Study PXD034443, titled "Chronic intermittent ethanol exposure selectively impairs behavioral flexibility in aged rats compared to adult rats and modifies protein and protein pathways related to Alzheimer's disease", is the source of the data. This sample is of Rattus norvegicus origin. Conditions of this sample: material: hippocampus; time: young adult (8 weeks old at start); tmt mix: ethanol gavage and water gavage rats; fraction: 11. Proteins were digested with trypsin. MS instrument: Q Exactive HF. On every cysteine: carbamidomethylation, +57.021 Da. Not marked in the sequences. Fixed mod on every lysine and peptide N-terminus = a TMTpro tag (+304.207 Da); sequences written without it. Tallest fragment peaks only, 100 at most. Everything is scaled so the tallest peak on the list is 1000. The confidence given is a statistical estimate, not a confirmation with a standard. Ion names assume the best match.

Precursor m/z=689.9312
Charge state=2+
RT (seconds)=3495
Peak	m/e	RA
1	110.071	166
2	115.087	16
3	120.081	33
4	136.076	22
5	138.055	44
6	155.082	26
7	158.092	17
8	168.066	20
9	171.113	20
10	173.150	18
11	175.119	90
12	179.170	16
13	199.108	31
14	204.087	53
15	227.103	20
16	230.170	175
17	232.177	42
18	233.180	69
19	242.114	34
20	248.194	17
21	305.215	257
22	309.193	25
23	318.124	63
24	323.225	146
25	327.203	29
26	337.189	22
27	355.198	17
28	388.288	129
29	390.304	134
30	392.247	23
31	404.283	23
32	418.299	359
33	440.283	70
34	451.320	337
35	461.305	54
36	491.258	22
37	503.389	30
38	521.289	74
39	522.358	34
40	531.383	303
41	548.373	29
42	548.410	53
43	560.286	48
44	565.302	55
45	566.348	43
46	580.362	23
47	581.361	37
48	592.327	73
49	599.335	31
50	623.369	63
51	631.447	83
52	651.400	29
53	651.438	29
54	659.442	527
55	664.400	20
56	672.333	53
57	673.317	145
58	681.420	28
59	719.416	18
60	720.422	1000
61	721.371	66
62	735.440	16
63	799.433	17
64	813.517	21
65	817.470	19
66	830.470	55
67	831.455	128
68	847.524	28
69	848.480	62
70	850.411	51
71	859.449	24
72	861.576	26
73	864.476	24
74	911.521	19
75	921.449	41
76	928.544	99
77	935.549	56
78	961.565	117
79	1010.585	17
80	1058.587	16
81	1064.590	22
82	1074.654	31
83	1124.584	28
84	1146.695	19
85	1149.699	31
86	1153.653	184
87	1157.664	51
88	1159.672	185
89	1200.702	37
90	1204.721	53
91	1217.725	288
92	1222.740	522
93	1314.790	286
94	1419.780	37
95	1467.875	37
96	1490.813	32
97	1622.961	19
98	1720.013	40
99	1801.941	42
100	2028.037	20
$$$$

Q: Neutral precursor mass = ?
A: 1377.848 Da, the result of (m/z minus 1.00728) times 2.

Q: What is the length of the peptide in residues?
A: The peptide is 7 residues long.

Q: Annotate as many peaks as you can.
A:
ion	m/z
y1 +K	451.320
y2 +D	566.348
y3 +G	623.369
y4 +P	720.422
y5 +Q	848.480
y6 +L	961.565
b1 +L	418.299
b2 +L	531.383
b3 +Q	659.442
b5 +PG	813.517
b6 +D	928.544
y5-H2O	830.470
y5-NH3	831.455
b6-NH3	911.521
a1	390.304
a2	503.389
a3	631.447
prec-NH3^2	681.420
int(PG)	155.082
cleaved tag	305.215

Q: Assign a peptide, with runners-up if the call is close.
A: LLQPGDK
Confidence in the match: 0.99
Runners-up: none in contention